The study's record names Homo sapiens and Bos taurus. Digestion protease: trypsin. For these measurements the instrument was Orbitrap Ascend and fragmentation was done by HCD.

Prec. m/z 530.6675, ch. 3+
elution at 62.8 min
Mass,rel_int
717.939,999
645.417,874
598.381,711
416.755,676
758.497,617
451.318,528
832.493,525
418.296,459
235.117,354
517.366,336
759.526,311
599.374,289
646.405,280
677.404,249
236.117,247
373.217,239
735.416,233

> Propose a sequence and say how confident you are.
(+304.21)-LVQIPHFK(+304.21), secure

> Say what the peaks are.
internal-PH 235.117
y4++ 416.755
b1 418.296
y1 451.318
b2 517.366
y2 598.381
b3 645.417
b4 758.497
y4 832.493

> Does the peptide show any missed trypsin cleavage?
There are none.

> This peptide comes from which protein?
Zinc finger protein ZPR1 (ZPR1, O75312, Homo sapiens), residues 272 to 279 (shared; other genes: 2).

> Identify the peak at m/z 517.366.
m/z: 517.366 | Ion: b2 | Description: the first 2 residues (LV), charge 1+

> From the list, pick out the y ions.
y1, y2 and y4.